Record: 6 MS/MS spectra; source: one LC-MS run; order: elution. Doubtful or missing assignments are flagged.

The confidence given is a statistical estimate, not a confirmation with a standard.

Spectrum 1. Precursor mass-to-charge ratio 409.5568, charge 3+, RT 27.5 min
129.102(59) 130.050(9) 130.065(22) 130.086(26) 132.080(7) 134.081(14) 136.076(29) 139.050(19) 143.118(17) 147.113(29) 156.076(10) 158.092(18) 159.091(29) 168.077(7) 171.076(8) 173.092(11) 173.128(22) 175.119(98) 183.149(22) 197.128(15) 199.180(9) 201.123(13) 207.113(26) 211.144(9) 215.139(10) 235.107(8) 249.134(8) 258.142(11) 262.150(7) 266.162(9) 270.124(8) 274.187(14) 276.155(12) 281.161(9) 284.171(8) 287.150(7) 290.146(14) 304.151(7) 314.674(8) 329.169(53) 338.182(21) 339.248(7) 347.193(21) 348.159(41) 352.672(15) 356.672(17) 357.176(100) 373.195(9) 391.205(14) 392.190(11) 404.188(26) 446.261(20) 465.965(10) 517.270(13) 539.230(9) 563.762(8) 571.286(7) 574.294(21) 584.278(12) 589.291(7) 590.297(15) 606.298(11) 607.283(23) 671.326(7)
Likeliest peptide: KHIN(+0.98)TWVAEK, 95%
PTMs: deamidation on N4
Cleavages seen: 5 of 9
Order taken from the database: K1-H2, I3-W6
Peak assignments:
129.102(59)[y1-H2O] 130.050(9)[?] 130.065(22)[?] 130.086(26)[y1-NH3] 132.080(7)[?] 134.081(14)[?] 136.076(29)[?] 139.050(19)[?] 143.118(17)[?] 147.113(29)[y1] 156.076(10)[?] 158.092(18)[?] 159.091(29)[immonium W] 168.077(7)[?] 171.076(8)[?] 173.092(11)[?] 173.128(22)[?] 175.119(98)[?] 183.149(22)[?] 197.128(15)[?] 199.180(9)[?] 201.123(13)[?] 207.113(26)[?] 211.144(9)[?] 215.139(10)[?] 235.107(8)[?] 249.134(8)[b2-NH3] 258.142(11)[y2-H2O] 262.150(7)[?] 266.162(9)[b2] 270.124(8)[?] 274.187(14)[?] 276.155(12)[y2] 281.161(9)[?] 284.171(8)[?] 287.150(7)[?] 290.146(14)[?] 304.151(7)[?] 314.674(8)[?] 329.169(53)[?] 338.182(21)[?] 339.248(7)[?] 347.193(21)[y3] 348.159(41)[?] 352.672(15)[?] 356.672(17)[?] 357.176(100)[?] 373.195(9)[?] 391.205(14)[b6^2] 392.190(11)[?] 404.188(26)[?] 446.261(20)[y4] 465.965(10)[?] 517.270(13)[?] 539.230(9)[?] 563.762(8)[?] 571.286(7)[?] 574.294(21)[?] 584.278(12)[?] 589.291(7)[?] 590.297(15)[?] 606.298(11)[?] 607.283(23)[?] 671.326(7)[?]

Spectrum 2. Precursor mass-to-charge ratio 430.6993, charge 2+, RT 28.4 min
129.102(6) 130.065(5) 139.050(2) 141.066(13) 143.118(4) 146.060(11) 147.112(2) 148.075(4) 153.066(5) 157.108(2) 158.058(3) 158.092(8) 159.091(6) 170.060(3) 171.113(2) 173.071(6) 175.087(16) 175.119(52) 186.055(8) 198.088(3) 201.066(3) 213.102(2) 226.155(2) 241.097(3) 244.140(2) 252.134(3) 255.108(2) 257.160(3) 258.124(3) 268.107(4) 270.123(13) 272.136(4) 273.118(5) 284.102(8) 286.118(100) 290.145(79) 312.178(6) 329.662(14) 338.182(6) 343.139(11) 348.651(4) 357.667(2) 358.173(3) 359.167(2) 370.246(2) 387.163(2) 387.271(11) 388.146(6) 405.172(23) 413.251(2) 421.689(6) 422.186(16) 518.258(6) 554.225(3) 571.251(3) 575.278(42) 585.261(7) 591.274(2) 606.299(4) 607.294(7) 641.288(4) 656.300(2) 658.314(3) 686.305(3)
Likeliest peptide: NNNIDDR, 90%
PTMs: none
Cleavages seen: 4 of 6
Order taken from the database: none
Peak assignments:
129.102(6)[?] 130.065(5)[?] 139.050(2)[?] 141.066(13)[?] 143.118(4)[?] 146.060(11)[?] 147.112(2)[?] 148.075(4)[?] 153.066(5)[?] 157.108(2)[y1-H2O] 158.058(3)[?] 158.092(8)[y1-NH3] 159.091(6)[?] 170.060(3)[?] 171.113(2)[?] 173.071(6)[?] 175.087(16)[?] 175.119(52)[y1] 186.055(8)[?] 198.088(3)[?] 201.066(3)[?] 213.102(2)[?] 226.155(2)[?] 241.097(3)[?] 244.140(2)[?] 252.134(3)[?] 255.108(2)[?] 257.160(3)[?] 258.124(3)[?] 268.107(4)[?] 270.123(13)[?] 272.136(4)[y2-H2O] 273.118(5)[y2-NH3] 284.102(8)[?] 286.118(100)[?] 290.145(79)[y2] 312.178(6)[?] 329.662(14)[?] 338.182(6)[?] 343.139(11)[b3] 348.651(4)[?] 357.667(2)[?] 358.173(3)[?] 359.167(2)[?] 370.246(2)[?] 387.163(2)[y3-H2O] 387.271(11)[?] 388.146(6)[y3-NH3] 405.172(23)[y3] 413.251(2)[?] 421.689(6)[prec-H2O^2] 422.186(16)[prec-NH3^2] 518.258(6)[y4] 554.225(3)[b5-NH3] 571.251(3)[b5] 575.278(42)[?] 585.261(7)[?] 591.274(2)[?] 606.299(4)[?] 607.294(7)[?] 641.288(4)[?] 656.300(2)[?] 658.314(3)[?] 686.305(3)[?]

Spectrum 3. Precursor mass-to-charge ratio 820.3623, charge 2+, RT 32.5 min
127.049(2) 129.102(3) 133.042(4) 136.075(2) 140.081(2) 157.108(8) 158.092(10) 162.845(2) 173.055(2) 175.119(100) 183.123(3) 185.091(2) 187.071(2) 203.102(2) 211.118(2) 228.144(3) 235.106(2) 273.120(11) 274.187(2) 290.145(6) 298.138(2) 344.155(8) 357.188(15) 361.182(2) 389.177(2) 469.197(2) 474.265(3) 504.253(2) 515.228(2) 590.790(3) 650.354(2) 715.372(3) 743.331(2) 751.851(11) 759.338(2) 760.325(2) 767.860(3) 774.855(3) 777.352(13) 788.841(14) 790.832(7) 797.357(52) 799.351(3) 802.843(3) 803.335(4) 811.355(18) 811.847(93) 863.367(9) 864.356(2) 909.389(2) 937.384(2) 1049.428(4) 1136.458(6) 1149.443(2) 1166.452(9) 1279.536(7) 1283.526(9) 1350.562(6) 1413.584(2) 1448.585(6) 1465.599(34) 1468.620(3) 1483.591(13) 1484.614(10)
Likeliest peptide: RAEFSGEC(+57.02)S(+27.99)NLADR, 90%
PTMs: carbamidomethylation on C8 and formylation on S9
Cleavages seen: 11 of 13
Order taken from the database: G6-E7, S9-N10
Peak assignments:
127.049(2)[?] 129.102(3)[?] 133.042(4)[immonium C(cam)] 136.075(2)[?] 140.081(2)[?] 157.108(8)[y1-H2O] 158.092(10)[y1-NH3] 162.845(2)[?] 173.055(2)[?] 175.119(100)[y1] 183.123(3)[?] 185.091(2)[?] 187.071(2)[int(GE)] 203.102(2)[?] 211.118(2)[b2-NH3] 228.144(3)[b2] 235.106(2)[int(FS)] 273.120(11)[y2-NH3] 274.187(2)[?] 290.145(6)[y2] 298.138(2)[?] 344.155(8)[y3-NH3] 357.188(15)[b3] 361.182(2)[y3] 389.177(2)[b7^2] 469.197(2)[b8^2] 474.265(3)[y4] 504.253(2)[b4] 515.228(2)[?] 590.790(3)[?] 650.354(2)[?] 715.372(3)[?] 743.331(2)[?] 751.851(11)[?] 759.338(2)[b7-H2O] 760.325(2)[b7-NH3] 767.860(3)[?] 774.855(3)[?] 777.352(13)[b7] 788.841(14)[?] 790.832(7)[?] 797.357(52)[?] 799.351(3)[?] 802.843(3)[?] 803.335(4)[?] 811.355(18)[prec-H2O^2] 811.847(93)[prec-NH3^2] 863.367(9)[y7] 864.356(2)[?] 909.389(2)[a8] 937.384(2)[b8] 1049.428(4)[y9] 1136.458(6)[y10] 1149.443(2)[?] 1166.452(9)[b10] 1279.536(7)[b11] 1283.526(9)[y11] 1350.562(6)[b12] 1413.584(2)[?] 1448.585(6)[b13-NH3] 1465.599(34)[b13] 1468.620(3)[?] 1483.591(13)[y13] 1484.614(10)[?]

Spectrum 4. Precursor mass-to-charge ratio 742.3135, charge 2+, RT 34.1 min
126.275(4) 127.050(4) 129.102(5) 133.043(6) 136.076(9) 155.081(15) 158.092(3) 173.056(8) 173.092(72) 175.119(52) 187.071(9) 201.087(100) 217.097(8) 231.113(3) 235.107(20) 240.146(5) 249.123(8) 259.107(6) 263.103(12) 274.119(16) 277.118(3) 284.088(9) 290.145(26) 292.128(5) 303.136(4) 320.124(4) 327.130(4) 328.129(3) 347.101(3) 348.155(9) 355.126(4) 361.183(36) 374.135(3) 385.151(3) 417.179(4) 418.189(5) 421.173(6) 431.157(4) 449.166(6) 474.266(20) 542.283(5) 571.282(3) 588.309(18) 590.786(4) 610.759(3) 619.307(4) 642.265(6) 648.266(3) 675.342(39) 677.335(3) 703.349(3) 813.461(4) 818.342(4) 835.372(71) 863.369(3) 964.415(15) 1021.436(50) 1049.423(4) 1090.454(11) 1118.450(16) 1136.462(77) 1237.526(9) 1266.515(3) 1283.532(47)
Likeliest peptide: AEFS(+27.99)GEC(+57.02)SNLADR, 90%
PTMs: formylation on S4 and carbamidomethylation on C7
Cleavages seen: 11 of 12
Order taken from the database: A1-E2
Peak assignments:
126.275(4)[?] 127.050(4)[?] 129.102(5)[?] 133.043(6)[immonium C(cam)] 136.076(9)[?] 155.081(15)[?] 158.092(3)[y1-NH3] 173.056(8)[int(S(+27.99)G)] 173.092(72)[a2] 175.119(52)[y1] 187.071(9)[int(GE)] 201.087(100)[b2] 217.097(8)[?] 231.113(3)[?] 235.107(20)[int(FS(+27.99)-CO)] 240.146(5)[?] 249.123(8)[int(EF-CO)] 259.107(6)[int(EF-H2O)] 263.103(12)[int(FS(+27.99))] 274.119(16)[?] 277.118(3)[int(EF)] 284.088(9)[?] 290.145(26)[y2] 292.128(5)[?] 303.136(4)[?] 320.124(4)[int(FS(+27.99)G)] 327.130(4)[?] 328.129(3)[?] 347.101(3)[int(GEC(+57.02))] 348.155(9)[b3] 355.126(4)[?] 361.183(36)[y3] 374.135(3)[?] 385.151(3)[?] 417.179(4)[?] 418.189(5)[y7^2] 421.173(6)[?] 431.157(4)[?] 449.166(6)[int(EFS(+27.99)G)] 474.266(20)[y4] 542.283(5)[?] 571.282(3)[y5-NH3] 588.309(18)[y5] 590.786(4)[?] 610.759(3)[?] 619.307(4)[?] 642.265(6)[y11^2] 648.266(3)[?] 675.342(39)[y6] 677.335(3)[?] 703.349(3)[?] 813.461(4)[?] 818.342(4)[y7-NH3] 835.372(71)[y7] 863.369(3)[?] 964.415(15)[y8] 1021.436(50)[y9] 1049.423(4)[?] 1090.454(11)[?] 1118.450(16)[y10-H2O] 1136.462(77)[y10] 1237.526(9)[?] 1266.515(3)[y11-NH3] 1283.532(47)[y11]

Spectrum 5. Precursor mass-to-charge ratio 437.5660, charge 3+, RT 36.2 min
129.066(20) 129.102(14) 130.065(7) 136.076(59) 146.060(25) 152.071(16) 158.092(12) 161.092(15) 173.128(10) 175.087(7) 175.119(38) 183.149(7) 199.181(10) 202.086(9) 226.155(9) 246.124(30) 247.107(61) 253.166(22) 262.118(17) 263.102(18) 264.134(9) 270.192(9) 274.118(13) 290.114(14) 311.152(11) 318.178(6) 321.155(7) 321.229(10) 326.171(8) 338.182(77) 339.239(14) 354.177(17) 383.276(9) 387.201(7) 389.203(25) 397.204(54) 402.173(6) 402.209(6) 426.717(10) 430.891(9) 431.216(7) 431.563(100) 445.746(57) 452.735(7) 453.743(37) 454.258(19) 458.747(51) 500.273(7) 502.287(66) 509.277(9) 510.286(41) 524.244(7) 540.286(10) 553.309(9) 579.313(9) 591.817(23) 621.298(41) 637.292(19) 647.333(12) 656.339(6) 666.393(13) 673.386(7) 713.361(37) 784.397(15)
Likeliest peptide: QYLLRP(+15.99)GEYR, 40%
Peak assignments:
129.066(20)[?] 129.102(14)[?] 130.065(7)[?] 136.076(59)[immonium Y] 146.060(25)[?] 152.071(16)[?] 158.092(12)[y1-NH3] 161.092(15)[?] 173.128(10)[?] 175.087(7)[?] 175.119(38)[y1] 183.149(7)[?] 199.181(10)[?] 202.086(9)[?] 226.155(9)[?] 246.124(30)[?] 247.107(61)[?] 253.166(22)[?] 262.118(17)[?] 263.102(18)[?] 264.134(9)[a2] 270.192(9)[?] 274.118(13)[b2-H2O] 290.114(14)[?] 311.152(11)[?] 318.178(6)[?] 321.155(7)[y2-NH3] 321.229(10)[?] 326.171(8)[?] 338.182(77)[y2] 339.239(14)[?] 354.177(17)[?] 383.276(9)[int(LLR)] 387.201(7)[b3-H2O] 389.203(25)[?] 397.204(54)[y6^2] 402.173(6)[?] 402.209(6)[?] 426.717(10)[?] 430.891(9)[?] 431.216(7)[?] 431.563(100)[prec-H2O^3] 445.746(57)[?] 452.735(7)[?] 453.743(37)[y7^2] 454.258(19)[?] 458.747(51)[?] 500.273(7)[?] 502.287(66)[?] 509.277(9)[?] 510.286(41)[y8^2] 524.244(7)[y4] 540.286(10)[?] 553.309(9)[?] 579.313(9)[?] 591.817(23)[y9^2] 621.298(41)[?] 637.292(19)[y5] 647.333(12)[?] 656.339(6)[?] 666.393(13)[?] 673.386(7)[?] 713.361(37)[?] 784.397(15)[?]

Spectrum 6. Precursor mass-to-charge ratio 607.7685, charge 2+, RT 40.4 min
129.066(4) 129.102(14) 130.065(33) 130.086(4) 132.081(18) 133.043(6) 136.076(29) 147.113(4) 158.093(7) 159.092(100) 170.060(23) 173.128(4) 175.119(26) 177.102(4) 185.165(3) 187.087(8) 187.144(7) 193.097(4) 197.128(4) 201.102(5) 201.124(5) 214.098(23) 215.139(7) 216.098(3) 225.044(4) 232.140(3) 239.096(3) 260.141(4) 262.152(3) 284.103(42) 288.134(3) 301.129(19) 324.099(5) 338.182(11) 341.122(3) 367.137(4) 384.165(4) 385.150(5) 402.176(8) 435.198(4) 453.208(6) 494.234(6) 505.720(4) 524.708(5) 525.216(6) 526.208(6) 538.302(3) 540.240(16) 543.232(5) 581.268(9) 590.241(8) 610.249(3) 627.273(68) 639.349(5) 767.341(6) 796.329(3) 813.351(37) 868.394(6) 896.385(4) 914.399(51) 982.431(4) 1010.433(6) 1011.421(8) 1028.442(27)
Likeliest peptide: WNTWSSS(+27.99)YR, 90%
PTMs: formylation on S7
Cleavages seen: 8 of 8
Order taken from the database: none
Peak assignments:
129.066(4)[?] 129.102(14)[?] 130.065(33)[?] 130.086(4)[?] 132.081(18)[?] 133.043(6)[?] 136.076(29)[immonium Y] 147.113(4)[?] 158.093(7)[y1-NH3] 159.092(100)[immonium W] 170.060(23)[?] 173.128(4)[?] 175.119(26)[y1] 177.102(4)[?] 185.165(3)[?] 187.087(8)[?] 187.144(7)[?] 193.097(4)[?] 197.128(4)[?] 201.102(5)[?] 201.124(5)[?] 214.098(23)[?] 215.139(7)[?] 216.098(3)[int(NT)] 225.044(4)[?] 232.140(3)[?] 239.096(3)[?] 260.141(4)[int(TW-CO)] 262.152(3)[?] 284.103(42)[b2-NH3] 288.134(3)[int(TW)] 301.129(19)[b2] 324.099(5)[?] 338.182(11)[y2] 341.122(3)[?] 367.137(4)[?] 384.165(4)[b3-H2O] 385.150(5)[b3-NH3] 402.176(8)[b3] 435.198(4)[y3-H2O] 453.208(6)[y3] 494.234(6)[?] 505.720(4)[y8-H2O^2] 524.708(5)[?] 525.216(6)[?] 526.208(6)[?] 538.302(3)[?] 540.240(16)[y4] 543.232(5)[?] 581.268(9)[?] 590.241(8)[?] 610.249(3)[y5-NH3] 627.273(68)[y5] 639.349(5)[?] 767.341(6)[?] 796.329(3)[y6-NH3] 813.351(37)[y6] 868.394(6)[?] 896.385(4)[y7-H2O] 914.399(51)[y7] 982.431(4)[?] 1010.433(6)[y8-H2O] 1011.421(8)[y8-NH3] 1028.442(27)[y8]

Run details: In terms of species, the sample is from Homo sapiens. Experimental condition: material: lens fiber cells; extract: urea-insoluble fraction; lens region: inner nucleus. Digestion enzyme: trypsin. Tandem mass spectra were obtained on Q Exactive by means of HCD fragmentation.